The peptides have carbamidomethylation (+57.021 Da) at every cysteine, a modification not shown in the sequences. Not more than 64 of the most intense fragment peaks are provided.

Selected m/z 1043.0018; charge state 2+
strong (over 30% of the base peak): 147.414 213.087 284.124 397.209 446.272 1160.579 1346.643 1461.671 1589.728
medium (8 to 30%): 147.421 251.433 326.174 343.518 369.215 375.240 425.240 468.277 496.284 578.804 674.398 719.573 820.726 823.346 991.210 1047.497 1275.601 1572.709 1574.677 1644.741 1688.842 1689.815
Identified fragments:
375.240 → y3 +LSR
446.272 → y4 +A
1047.497 → y9
1160.579 → y10 +I
1275.601 → y11 +D
1346.643 → y12 +A
1461.671 → y13 +D
1589.728 → y14 +Q
284.124 → b3 +APD
397.209 → b4 +L
1572.709 → y14-17
369.215 → a4
213.087 → int(PD)
326.174 → int(PDL)
425.240 → int(PDLV)
Sequence: APDLVQDADIEEDLDALSR, 99%
Modifications: none
Calculated monoisotopic mass: 2083.9910 Da
Precursor mass error: -0.9 ppm
Bond coverage: 10 of 18
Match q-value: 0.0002
Protein: [histone H3]-lysine(36) N-trimethyltransferase (LOC113493169, A0A7E5VER3)
Species: Trichoplusia ni
Measured neutral mass: 2083.989 Da
Order not shown by the fragments: A1-D3, E11-D15, L17-R19

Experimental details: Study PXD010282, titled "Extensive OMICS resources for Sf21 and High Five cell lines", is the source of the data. The study covers Spodoptera frugiperda and Trichoplusia ni. Conditions of this sample: strain: High Five; material: cells; extract: tryptic peptides, high pH reversed-phase prefractionated; method: MaxQuant Andromeda peak list, HCD FTMS. The proteins had been digested by trypsin. Where isotope peaks gave a fragment's charge, it was converted to its singly charged m/z.